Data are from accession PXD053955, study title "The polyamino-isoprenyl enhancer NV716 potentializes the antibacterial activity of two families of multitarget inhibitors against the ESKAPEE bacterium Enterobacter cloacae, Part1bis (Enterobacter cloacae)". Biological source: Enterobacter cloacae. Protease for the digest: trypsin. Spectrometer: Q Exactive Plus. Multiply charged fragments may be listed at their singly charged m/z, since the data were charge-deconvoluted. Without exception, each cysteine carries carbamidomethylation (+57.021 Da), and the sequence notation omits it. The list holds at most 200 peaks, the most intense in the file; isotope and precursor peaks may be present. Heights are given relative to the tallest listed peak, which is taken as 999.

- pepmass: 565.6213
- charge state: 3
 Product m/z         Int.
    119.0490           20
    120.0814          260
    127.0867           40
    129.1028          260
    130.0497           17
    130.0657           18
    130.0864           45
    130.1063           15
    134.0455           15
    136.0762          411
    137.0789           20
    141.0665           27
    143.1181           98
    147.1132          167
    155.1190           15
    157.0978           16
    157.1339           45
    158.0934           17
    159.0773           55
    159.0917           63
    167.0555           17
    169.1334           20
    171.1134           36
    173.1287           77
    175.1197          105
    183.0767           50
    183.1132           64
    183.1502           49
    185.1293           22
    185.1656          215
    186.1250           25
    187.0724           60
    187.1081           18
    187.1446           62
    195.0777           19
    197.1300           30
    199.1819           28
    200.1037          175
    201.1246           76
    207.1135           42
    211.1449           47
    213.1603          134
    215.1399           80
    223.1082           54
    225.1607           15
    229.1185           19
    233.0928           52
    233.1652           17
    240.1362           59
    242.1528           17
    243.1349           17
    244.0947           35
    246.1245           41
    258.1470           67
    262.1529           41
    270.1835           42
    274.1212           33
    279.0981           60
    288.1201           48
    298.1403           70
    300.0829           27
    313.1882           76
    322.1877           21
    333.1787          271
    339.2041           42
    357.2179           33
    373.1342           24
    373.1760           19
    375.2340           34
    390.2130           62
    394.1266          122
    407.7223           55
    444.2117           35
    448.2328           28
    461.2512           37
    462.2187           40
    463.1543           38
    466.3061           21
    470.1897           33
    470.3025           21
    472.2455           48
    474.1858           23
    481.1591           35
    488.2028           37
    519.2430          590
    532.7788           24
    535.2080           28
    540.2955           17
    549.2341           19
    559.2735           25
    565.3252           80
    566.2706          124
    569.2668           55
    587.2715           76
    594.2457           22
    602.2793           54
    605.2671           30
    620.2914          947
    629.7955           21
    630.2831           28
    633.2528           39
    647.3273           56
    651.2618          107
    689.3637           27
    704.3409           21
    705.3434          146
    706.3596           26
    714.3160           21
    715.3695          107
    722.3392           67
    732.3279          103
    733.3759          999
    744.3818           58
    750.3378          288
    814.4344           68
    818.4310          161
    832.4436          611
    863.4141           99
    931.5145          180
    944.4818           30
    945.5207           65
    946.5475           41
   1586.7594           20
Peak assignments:
y1-H2O 129.1028
y1-NH3 130.0864
imm Y 136.0762
imm Y isotope 137.0789
TG-H2O internal 141.0665
IG-CO internal 143.1181
y1 147.1132
GV internal 157.0978
TG internal 159.0773
IG internal 171.1134
SI-CO internal 173.1287
SI-H2O internal 183.1132
VI-CO internal 185.1656
GE internal 187.0724
LT-CO internal 187.1446
LT-H2O internal 197.1300
SI internal 201.1246
VI internal 213.1603
LT internal 215.1399
GEG internal 244.0947
y2-H2O 258.1470
IGV internal 270.1835
b2 279.0981
TGE internal 288.1201
y3 333.1787
GEGE internal 373.1342
DSIG internal 373.1760
b3 394.1266
y8-H2O++ 407.7223
y4-H2O 444.2117
y4 462.2187
b4 481.1591
y5 519.2430
b5 594.2457
y6-H2O 602.2793
y6 620.2914
b6-H2O 633.2528
b6 651.2618
y7-H2O 715.3695
a7 722.3392
b7-H2O 732.3279
y7 733.3759
b7 750.3378
y8-H2O 814.4344
y8 832.4436
b8 863.4141
b9-H2O 944.4818
y9 945.5207
Candidate: YDDSIGVIVLTGEGEK
Match confidence: 0.99
Formula: C74H119N17O28 | Theoretical neutral mass: 1693.8410 Da | Precursor mass error: +0.6 ppm | Cleavages seen: 13 of 15 | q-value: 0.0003 | Protein match: 1,4-dihydroxy-2-naphthoyl-CoA synthase (menB, A0A7H8UEQ3) | Taxon: Enterobacter cloacae